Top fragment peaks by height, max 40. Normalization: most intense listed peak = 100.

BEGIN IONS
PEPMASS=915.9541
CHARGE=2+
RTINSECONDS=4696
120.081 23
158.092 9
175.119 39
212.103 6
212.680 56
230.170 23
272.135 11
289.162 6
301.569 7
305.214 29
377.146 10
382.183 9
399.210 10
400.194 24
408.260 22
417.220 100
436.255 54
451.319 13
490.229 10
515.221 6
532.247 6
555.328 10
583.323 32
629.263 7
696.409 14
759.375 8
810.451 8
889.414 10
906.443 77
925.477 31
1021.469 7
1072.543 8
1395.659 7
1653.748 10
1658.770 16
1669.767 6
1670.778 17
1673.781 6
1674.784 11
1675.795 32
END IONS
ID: [TMTpro]-MFLNDFLNDQNR [probable, 90%]
Chemical formula: C74[13C]7H124N20[15N]2O24S
Bonds covered: 10 of 11
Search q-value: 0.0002
Observed mass: 1829.894 Da
Stretches of unproven order: L7-N8
What each peak is:
- 120.08: imm(F)
- 158.09: y1-17
- 175.12: y1
- 272.14: y2-17
- 289.16: y2
- 305.21: whole tag
- 377.15: int. NDF
- 399.21: y3-18
- 400.19: y3-17
- 408.26: a1
- 417.22: y3
- 436.26: b1
- 490.23: int. FLND
- 515.22: y4-17
- 532.25: y4
- 555.33: a2
- 583.32: b2
- 629.26: y5-17
- 696.41: b3
- 759.38: y6
- 810.45: b4
- 889.41: y7-17
- 906.44: y7
- 925.48: b5
- 1021.47: y8
- 1072.54: b6
- 1395.66: y11

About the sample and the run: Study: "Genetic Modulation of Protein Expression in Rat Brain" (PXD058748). The sample was sourced from Rattus norvegicus. The sample: material: whole brain. Proteolytic enzyme: trypsin. Acquisition: HCD on Orbitrap Fusion.